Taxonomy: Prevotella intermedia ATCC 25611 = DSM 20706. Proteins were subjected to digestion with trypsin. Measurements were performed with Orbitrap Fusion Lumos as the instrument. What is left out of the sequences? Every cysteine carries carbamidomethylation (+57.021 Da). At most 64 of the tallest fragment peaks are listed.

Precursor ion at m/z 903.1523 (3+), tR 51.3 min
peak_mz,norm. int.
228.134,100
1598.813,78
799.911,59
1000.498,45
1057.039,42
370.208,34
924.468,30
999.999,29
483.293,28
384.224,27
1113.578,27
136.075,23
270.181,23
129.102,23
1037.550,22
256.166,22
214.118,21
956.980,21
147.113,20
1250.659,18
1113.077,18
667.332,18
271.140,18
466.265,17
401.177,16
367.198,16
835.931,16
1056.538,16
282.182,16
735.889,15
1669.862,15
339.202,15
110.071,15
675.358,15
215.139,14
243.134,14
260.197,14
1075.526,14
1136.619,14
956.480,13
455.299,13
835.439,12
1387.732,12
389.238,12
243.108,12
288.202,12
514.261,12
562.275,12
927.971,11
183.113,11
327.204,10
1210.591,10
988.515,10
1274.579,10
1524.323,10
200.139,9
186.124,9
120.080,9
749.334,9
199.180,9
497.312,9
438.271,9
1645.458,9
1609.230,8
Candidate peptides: {"INVGVILSGGQAPGGHNVISGLYDELK": 0.99}
Molecular formula: C120H195N33O38 | Error: +0.4 ppm | Explained intensity: 76% | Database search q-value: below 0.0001 | Organism: Prevotella intermedia | Measured neutral mass: 2706.435 Da | Order not fixed by the main ion series: I1-N2, G10-Q11, P13-G15, S20-L22, Y23-D24
Peak labels: 228.134 (b2) | 1598.813 (y15) | 799.911 (y15^2) | 1000.498 (y20^2 iso1) | 370.208 (int NVGV) | 924.468 (y8) | 999.999 (y20^2) | 483.293 (b5) | 384.224 (b4) | 1113.578 (y22^2 iso1) | 136.075 (imm(Y)) | 270.181 (int GVI) | 129.102 (y1-H2O) | 1037.550 (y9) | 256.166 (int VGV) | 214.118 (int NV) | 956.980 (y19^2 iso1) | 147.113 (y1) | 1250.659 (y11) | 1113.077 (y22^2) | 667.332 (y5) | 271.140 (int NVG) | 466.265 (b5-NH3) | 367.198 (b4-NH3) | 1056.538 (y21^2) | 1669.862 (y16) | 110.071 (imm(H)) | 215.139 (int EL-CO) | 243.134 (int EL) | 260.197 (y2) | 1136.619 (y10) | 956.480 (y19^2) | 455.299 (a5) | 1387.732 (y12) | 389.238 (y3) | 243.108 (int GGQ) | 562.275 (int PGGHNV) | 927.971 (y18^2) | 327.204 (b3) | 200.139 (a2) | 186.124 (int NV-CO)